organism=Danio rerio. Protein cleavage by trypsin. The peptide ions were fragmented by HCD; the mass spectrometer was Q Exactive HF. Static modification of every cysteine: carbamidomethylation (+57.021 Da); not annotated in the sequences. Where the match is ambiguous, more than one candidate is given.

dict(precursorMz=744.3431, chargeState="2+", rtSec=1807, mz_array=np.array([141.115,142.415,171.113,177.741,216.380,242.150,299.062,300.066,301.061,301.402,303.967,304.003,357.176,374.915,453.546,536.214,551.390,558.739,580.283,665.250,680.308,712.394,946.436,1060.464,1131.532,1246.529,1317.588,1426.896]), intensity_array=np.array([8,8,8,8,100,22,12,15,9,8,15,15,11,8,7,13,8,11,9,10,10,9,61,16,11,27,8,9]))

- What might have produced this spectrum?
  - LQDANPALENCDK - 0.99

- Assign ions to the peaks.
  946.436: y8, 1246.529: y11, 242.150: b2, 1060.464: y9, 536.214: y4, 357.176: b3, 1131.532: y10, 665.250: y5

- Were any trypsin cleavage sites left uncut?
  No, none.

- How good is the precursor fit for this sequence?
  The error is -0.4 ppm, given a calculated m/z of 744.3434.

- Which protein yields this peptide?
  peptidylprolyl isomerase (fkbp4, F8W2D1), residues 327 to 339.

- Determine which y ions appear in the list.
  y4, y5, y8, y9, y10 and y11.